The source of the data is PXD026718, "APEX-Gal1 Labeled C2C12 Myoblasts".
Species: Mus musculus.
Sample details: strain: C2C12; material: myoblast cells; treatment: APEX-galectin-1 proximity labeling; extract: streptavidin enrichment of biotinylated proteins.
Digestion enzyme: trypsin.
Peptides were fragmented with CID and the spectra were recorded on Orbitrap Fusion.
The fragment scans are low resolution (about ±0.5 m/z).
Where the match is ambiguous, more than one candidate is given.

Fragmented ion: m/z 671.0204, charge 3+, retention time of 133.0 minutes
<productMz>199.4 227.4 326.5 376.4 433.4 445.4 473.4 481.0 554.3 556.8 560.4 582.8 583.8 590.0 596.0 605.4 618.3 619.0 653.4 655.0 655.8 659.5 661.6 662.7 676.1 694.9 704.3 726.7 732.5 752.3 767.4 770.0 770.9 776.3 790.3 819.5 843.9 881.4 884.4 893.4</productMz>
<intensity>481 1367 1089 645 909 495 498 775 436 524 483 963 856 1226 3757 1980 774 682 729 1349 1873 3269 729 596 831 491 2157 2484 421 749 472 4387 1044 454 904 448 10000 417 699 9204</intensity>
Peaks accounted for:
- 199.4: a2
- 227.4: b2
- 326.5: b3
- 376.4: y1
- 433.4: y2
- 473.4: b4
- 481.0: y7++
- 554.3: y8++
- 560.4: b5
- 582.8: y9++
- 596.0: y15+++
- 605.4: y4
- 659.5: b12-H2O++ or y5-NH3
- 661.6: b6
- 676.1: y11++
- 704.3: b13++
- 726.7: y12++
- 732.5: b14++
- 770.0: y13++
- 790.3: b15++
- 893.4: y15++
Interpretation: LLVFSTDAGFHFAGDGK(tmt), very strong, 99%
Chemical formula: C91[13C]4H140N21[15N]O26
Theoretical neutral mass: 2010.0414 Da
Precursor mass error: -1.0 ppm
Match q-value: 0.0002
Protein: Integrin beta-1 (Itgb1, P09055)
Residues the ladder does not order: D7-A8, H11-A13